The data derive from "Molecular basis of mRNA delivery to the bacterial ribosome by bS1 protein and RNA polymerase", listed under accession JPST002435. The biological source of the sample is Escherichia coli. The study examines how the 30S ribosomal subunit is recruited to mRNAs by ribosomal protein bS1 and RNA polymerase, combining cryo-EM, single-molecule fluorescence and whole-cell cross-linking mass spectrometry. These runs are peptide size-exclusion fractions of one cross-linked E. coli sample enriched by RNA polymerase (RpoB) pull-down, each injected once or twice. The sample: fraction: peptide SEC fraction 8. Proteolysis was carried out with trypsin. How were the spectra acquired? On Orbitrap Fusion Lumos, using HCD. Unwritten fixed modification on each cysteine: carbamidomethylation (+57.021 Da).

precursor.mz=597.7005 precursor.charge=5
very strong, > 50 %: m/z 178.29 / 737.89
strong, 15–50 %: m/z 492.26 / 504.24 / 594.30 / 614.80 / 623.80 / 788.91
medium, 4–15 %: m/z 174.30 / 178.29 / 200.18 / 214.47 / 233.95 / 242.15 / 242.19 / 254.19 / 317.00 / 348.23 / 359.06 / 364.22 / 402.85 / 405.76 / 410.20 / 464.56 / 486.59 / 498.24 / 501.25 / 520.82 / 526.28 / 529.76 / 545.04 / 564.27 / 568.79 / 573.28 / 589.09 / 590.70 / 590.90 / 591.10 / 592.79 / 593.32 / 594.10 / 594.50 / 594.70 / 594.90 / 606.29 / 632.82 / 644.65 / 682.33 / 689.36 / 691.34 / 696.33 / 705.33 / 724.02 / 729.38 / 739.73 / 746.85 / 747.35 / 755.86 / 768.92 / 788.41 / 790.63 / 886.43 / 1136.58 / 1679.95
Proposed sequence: HAVIHNQSNGSTYTPLQHIHNGQGAFR, 90%
Mods: none
Molecular formula: C129H194N44O39
Calculated mass: 2983.4550 Da
Matched intensity: 60%
Source protein: 2-oxoglutarate dehydrogenase E1 component (sucA, P0AFG5)
Position in protein: 627-653
Protein's organism: Escherichia coli
Precursor neutral mass: 2983.466 Da
Stretches of unproven order: H1-N9, H18-I19, H20-R27
Annotated peaks: y13^2 = 737.89; parent-17^5 = 594.30; b12-18^2 = 614.80; y13^3 = 492.26; b12^2 = 623.80; b14^3 = 504.24; y14^2 13C = 788.91; parent-17^5 13C2 = 594.70; parent-17^5 13C = 594.50; b13-18^2 = 696.33; b13^2 = 705.33; y14^2 = 788.41; b14-17^2 = 747.35; b11^2 = 573.28; b14^2 = 755.86; parent-18^5 = 594.10; b14-18^2 = 746.85; y8 = 886.43; b11-18^2 = 564.27; y12^2 = 689.36; y11^2 = 632.82; b10^2 = 529.76; y10 = 1136.58; y10^2 = 568.79; y13-17^2 = 729.38; internal LQ = 242.15; b9^2 = 501.25; parent-17^5 13C3 = 594.90